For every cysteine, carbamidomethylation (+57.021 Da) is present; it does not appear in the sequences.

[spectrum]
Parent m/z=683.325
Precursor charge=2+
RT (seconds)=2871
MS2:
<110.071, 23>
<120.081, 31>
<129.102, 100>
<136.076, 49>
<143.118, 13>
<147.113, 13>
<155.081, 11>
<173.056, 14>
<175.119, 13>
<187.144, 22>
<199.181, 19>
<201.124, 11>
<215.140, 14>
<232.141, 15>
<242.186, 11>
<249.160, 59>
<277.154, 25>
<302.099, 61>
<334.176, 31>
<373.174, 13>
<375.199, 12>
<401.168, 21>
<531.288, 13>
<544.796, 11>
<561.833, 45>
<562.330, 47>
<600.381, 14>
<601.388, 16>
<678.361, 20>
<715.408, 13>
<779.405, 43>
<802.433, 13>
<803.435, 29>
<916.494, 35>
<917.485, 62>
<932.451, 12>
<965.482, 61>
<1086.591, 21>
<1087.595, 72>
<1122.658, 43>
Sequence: N(deam)GEVWTFGVNNK (almost certain, 98%)
Modified residues: deamidation on N1; Monoisotopic mass: 1364.6361 Da; Matched intensity: 35%; From protein: E3 ubiquitin-protein ligase MYCBP2 (MYCBP2, O75592); Organism: Homo sapiens; Neutral mass: 1364.635 Da; Order not shown by the fragments: N1-G2, G8-V9
Fragment annotation: {"y1": 147.113, "y3": 375.199, "y5": 531.288, "y6": 678.361, "y7": 779.405, "y8": 965.482, "b2": 173.056, "b3": 302.099, "b4": 401.168, "y1-H2O": 129.102, "a4": 373.174, "imm F": 120.081}

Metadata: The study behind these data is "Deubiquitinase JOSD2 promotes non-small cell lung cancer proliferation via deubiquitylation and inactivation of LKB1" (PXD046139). Source organism: Homo sapiens. The sample: material: cell lysate affinity pull-down. Enzyme used for proteolysis: trypsin. Run on Q Exactive Plus, fragmented with HCD.